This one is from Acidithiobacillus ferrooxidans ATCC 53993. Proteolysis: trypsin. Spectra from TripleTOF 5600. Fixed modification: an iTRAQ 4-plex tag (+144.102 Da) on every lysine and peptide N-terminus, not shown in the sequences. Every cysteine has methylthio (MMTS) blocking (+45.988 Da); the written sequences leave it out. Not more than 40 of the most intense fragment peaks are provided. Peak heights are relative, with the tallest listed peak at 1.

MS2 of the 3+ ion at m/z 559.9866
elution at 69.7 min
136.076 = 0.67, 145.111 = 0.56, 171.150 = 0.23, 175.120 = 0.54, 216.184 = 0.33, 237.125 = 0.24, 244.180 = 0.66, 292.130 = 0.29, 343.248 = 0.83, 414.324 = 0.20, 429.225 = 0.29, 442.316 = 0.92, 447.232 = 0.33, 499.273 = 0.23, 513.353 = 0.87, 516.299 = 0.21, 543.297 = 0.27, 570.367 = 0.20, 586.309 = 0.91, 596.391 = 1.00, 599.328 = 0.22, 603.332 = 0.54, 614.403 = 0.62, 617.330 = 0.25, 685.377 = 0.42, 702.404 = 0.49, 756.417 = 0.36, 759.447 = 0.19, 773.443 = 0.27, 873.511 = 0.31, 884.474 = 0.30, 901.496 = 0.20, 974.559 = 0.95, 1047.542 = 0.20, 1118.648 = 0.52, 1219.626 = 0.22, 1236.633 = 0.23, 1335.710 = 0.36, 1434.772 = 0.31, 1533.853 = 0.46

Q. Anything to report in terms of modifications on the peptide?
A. The answer is no.

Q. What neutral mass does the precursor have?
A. The value is 1676.938 Da, the product of (m/z − 1.00728) and 3.

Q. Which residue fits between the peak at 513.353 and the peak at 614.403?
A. The spacing comes out at 101.050. That corresponds to threonine (T), residue mass 101.048.

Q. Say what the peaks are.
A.
| m/z | ion |
|---|---|
| 175.120 | y1 |
| 516.299 | y5 |
| 603.332 | y6 |
| 702.404 | y7 |
| 773.443 | y8 |
| 901.496 | y9 |
| 1236.633 | y12 |
| 1335.710 | y13 |
| 1434.772 | y14 |
| 244.180 | b1 |
| 343.248 | b2 |
| 442.316 | b3 |
| 513.353 | b4 |
| 614.403 | b5 |
| 499.273 | y5-NH3 |
| 586.309 | y6-NH3 |
| 685.377 | y7-NH3 |
| 756.417 | y8-NH3 |
| 884.474 | y9-NH3 |
| 1047.542 | y10-NH3 |
| 1219.626 | y12-NH3 |
| 596.391 | b5-H2O |
| 759.447 | b6-H2O |
| 216.184 | a1 |
| 414.324 | a3 |
| 292.130 | int(YQ) |
| 136.076 | immonium Y |
| 145.111 | whole tag |

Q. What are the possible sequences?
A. VVVATYQAVSGAGRR
Assignment confidence: 99%

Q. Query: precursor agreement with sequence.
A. The calculated m/z equals 559.9887; accordingly, the error equals -3.8 ppm.

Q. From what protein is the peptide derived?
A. Aspartate-semialdehyde dehydrogenase (asd, A0A2W1K020), residues 154 to 168.

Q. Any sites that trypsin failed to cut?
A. 1, on the C-terminal side of R14.

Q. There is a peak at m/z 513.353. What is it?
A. The ion at m/z 513.353 is b4, corresponding to the first 4 residues (VVVA), charge 1+.